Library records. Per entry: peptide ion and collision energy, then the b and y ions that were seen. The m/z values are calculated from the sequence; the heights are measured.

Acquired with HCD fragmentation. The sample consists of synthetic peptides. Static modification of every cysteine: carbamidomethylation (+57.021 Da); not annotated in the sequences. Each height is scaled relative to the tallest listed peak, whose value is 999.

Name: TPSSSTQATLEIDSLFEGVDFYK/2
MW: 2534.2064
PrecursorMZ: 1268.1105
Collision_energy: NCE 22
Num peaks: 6
974.4789 999 b(10)
1004.4724 500 y(8)
1319.6154 500 y(11)
1432.6995 500 y(12)
1561.7421 999 y(13)
1775.8738 500 y(15)

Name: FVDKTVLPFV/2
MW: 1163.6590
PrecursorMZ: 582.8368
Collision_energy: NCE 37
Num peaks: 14
118.0863 405 y(1)
247.1441 459 b(2)
265.1547 959 y(2)
362.1711 108 b(3)
362.2074 999 y(3)
402.2367 27 b(7)(2+)
475.2915 122 y(4)
490.2660 243 b(4)
591.3137 405 b(5)
690.3821 500 b(6)
803.4662 932 b(7)
900.5189 27 b(8)
918.5295 54 y(8)
1047.5874 40 b(9)

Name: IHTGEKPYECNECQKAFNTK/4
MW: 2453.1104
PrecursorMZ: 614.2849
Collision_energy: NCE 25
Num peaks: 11
251.1503 363 b(2)
352.1979 61 b(3)
498.7502 30 y(8)(2+)
580.3090 61 y(5)
596.9275 91 y(14)(3+)
701.6472 121 y(17)(3+)
735.3298 999 y(18)(3+)
736.3264 333 b(18)(3+)
764.8296 30 y(12)(2+)
781.0161 30 y(19)(3+)
894.8876 91 y(14)(2+)

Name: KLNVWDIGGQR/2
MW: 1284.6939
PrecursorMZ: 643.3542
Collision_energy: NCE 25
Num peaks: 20
175.1190 110 y(1)
242.1863 290 b(2)
303.1775 20 y(2)
356.2292 140 b(3)
360.1990 70 y(3)
417.2205 290 y(4)
455.2976 390 b(4)
522.7647 20 y(9)(2+)
530.3045 769 y(5)
579.3067 70 y(10)(2+)
641.3770 180 b(5)
645.3315 519 y(6)
756.4039 410 b(6)
831.4108 999 y(7)
869.4880 90 b(7)
926.5094 40 b(8)
930.4792 290 y(8)
1044.5221 659 y(9)
1111.5895 40 b(10)
1157.6062 360 y(10)

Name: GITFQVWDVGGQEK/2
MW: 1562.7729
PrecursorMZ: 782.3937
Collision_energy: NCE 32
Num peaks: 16
147.1128 40 y(1)
171.1128 200 b(2)
272.1605 290 b(3)
404.2140 50 y(3)
419.2289 40 b(4)
461.2354 150 y(4)
518.2569 509 y(5)
547.2875 30 b(5)
617.3253 450 y(6)
646.3559 30 b(6)
732.3522 430 y(7)
918.4316 999 y(8)
1017.5000 639 y(9)
1145.5586 240 y(10)
1292.6270 120 y(11)
1393.6747 70 y(12)